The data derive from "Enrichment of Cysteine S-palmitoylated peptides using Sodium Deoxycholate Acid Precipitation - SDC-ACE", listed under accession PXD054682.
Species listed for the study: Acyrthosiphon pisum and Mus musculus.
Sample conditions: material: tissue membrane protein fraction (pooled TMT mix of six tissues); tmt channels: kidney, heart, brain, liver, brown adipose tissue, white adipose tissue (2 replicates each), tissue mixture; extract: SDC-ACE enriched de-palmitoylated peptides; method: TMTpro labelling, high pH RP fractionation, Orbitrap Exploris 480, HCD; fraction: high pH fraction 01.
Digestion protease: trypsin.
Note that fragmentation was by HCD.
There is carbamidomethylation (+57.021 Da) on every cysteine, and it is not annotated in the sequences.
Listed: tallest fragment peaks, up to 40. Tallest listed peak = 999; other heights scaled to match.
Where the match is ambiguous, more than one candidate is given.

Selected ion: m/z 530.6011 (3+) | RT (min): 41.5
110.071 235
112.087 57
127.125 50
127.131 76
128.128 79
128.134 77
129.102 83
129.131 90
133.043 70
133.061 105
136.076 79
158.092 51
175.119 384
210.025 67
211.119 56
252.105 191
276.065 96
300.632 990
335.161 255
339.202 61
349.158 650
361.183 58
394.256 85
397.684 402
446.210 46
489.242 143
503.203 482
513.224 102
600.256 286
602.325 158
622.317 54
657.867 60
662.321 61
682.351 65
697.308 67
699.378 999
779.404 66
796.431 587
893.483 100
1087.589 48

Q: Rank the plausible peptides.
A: DCARPPPPPLQADR, probability 0.99

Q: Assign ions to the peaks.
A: Imm-R-NH3 at 112.087, Imm-C(cam) at 133.043, y1-NH3 at 158.092, y1 at 175.119, b4++ at 252.105, b2 at 276.065, b5++ at 300.632, internal-PLQ at 339.202, b6++ at 349.158, y3 at 361.183, b7++ at 397.684, b8++ at 446.210, y4 at 489.242, b4 at 503.203, b5 at 600.256, y5 at 602.325, internal-PPLQAD at 622.317, y12++ at 657.867, y6-NH3 at 682.351, b6 at 697.308, y6 at 699.378, y7-NH3 at 779.404, y7 at 796.431, y8 at 893.483, y10 at 1087.589

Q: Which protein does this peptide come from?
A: HECT domain E3 ubiquitin protein ligase 4 (Hectd4, E9Q2E4, Mus musculus), residues 2344 to 2357.

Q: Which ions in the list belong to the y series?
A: y1, y3, y4, y5, y6, y7, y8, y10 and y12.